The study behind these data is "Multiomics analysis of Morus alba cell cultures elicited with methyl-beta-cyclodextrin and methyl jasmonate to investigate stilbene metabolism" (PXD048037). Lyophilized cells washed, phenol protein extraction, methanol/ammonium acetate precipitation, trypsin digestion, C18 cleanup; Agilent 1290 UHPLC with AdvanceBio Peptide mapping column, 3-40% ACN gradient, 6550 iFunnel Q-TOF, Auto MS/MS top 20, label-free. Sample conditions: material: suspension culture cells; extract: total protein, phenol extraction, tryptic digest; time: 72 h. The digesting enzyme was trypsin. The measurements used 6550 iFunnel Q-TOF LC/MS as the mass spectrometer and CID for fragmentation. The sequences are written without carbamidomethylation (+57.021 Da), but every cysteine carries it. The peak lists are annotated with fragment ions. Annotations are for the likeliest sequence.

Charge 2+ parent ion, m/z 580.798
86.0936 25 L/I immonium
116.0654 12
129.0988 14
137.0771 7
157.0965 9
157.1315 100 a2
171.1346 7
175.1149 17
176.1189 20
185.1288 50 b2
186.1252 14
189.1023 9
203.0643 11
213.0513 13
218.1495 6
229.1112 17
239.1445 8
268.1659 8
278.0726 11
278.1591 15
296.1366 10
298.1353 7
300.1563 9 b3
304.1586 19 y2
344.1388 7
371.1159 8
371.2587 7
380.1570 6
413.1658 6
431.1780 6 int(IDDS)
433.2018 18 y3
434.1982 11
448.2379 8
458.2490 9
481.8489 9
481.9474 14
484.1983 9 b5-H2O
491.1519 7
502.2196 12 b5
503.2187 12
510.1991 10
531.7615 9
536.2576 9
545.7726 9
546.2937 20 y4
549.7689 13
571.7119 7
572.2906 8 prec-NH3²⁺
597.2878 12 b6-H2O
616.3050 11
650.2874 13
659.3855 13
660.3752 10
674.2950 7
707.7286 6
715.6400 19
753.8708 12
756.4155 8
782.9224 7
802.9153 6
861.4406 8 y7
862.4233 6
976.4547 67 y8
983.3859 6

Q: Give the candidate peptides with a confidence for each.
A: AIDDSILEER (99%)

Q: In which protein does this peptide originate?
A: adenylate kinase (L484_006752, W9S9K4, Morus notabilis), residues 145 to 154; the same sequence is also encoded elsewhere (other genes: 1).

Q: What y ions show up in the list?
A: y2, y3, y4, y7 and y8.